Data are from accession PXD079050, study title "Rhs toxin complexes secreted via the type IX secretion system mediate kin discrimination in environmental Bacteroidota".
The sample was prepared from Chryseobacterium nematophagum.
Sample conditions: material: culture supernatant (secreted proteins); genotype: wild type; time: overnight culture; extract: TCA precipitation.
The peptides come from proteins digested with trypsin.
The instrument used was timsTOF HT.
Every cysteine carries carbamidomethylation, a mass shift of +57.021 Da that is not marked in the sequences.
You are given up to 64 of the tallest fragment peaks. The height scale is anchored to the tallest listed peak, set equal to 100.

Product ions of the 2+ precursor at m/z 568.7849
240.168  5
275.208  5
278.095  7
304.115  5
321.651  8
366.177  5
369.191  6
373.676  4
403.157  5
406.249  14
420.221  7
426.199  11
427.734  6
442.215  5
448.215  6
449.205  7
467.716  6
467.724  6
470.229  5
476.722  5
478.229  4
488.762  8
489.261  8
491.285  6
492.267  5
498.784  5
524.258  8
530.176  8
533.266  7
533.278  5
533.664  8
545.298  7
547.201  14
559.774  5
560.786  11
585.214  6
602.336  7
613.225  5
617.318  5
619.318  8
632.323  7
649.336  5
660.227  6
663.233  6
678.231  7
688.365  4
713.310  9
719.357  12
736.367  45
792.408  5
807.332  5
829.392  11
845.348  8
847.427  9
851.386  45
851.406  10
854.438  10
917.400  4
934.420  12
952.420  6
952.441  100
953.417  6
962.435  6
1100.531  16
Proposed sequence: ALTDSNEMKK, confident
Modifications: none
Theoretical neutral mass: 1135.5543 Da
Intensity explained: 44%
Bond coverage: 7 of 9
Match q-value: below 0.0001
Organism: Chryseobacterium nematophagum
Neutral mass: 1135.555 Da
Order taken from the database: N6-E7
Fragment assignments:
952.441,y8
736.367,y6
851.386,y7
406.249,y3
426.199,y7^2
713.310,b7-H2O
524.258,y9-H2O^2
533.266,y9^2
467.716,y8-H2O^2
559.774,precursor-H2O^2
649.336,y5
304.115,int TDS
275.208,y2
470.229,b5-H2O
476.722,y8^2